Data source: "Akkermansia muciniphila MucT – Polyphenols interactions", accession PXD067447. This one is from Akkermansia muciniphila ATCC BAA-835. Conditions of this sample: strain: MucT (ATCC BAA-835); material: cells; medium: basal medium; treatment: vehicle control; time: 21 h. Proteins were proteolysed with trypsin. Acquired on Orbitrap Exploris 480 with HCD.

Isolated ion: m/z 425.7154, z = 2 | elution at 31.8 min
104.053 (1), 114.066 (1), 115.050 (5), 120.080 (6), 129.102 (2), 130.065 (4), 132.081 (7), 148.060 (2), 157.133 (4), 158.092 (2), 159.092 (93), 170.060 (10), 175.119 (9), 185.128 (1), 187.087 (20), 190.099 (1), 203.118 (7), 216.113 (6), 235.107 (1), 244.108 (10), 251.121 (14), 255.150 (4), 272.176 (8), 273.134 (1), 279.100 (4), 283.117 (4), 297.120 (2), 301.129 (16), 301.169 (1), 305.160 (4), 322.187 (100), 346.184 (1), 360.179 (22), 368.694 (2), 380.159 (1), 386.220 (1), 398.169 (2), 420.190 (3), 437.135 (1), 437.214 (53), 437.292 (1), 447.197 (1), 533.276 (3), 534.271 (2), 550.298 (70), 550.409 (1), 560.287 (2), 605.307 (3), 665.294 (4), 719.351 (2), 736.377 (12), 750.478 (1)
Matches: {"GGWIDFR": "firm"}
Modified residues: none; Chemical formula: C40H55N11O10; Calculated mass: 849.4133 Da; Protein match: Verru_Chthon cassette protein A (Amuc_0172, B2ULX2); Protein's organism: Akkermansia muciniphila; Neutral mass: 849.416 Da; Residues the ladder does not order: none
Marked peaks:
104.053 1 none
114.066 1 none
115.050 5 b2
120.080 6 immonium F
129.102 2 none
130.065 4 none
132.081 7 none
148.060 2 none
157.133 4 none
158.092 2 y1-NH3
159.092 93 immonium W
170.060 10 none
175.119 9 y1
185.128 1 none
187.087 20 none
190.099 1 none
203.118 7 none
216.113 6 internal-GW-CO
235.107 1 none
244.108 10 internal-GW
251.121 14 none
255.150 4 none
272.176 8 none
273.134 1 a3
279.100 4 none
283.117 4 b3-H2O
297.120 2 none
301.129 16 b3
301.169 1 none
305.160 4 y2-NH3
322.187 100 y2
346.184 1 none
360.179 22 y5-NH3^2+
368.694 2 y5^2+
380.159 1 none
386.220 1 none
398.169 2 none
420.190 3 y3-NH3
437.135 1 none
437.214 53 y3
437.292 1 none
447.197 1 none
533.276 3 y4-NH3
534.271 2 none
550.298 70 y4
550.409 1 none
560.287 2 none
605.307 3 none
665.294 4 none
719.351 2 y5-NH3
736.377 12 y5
750.478 1 none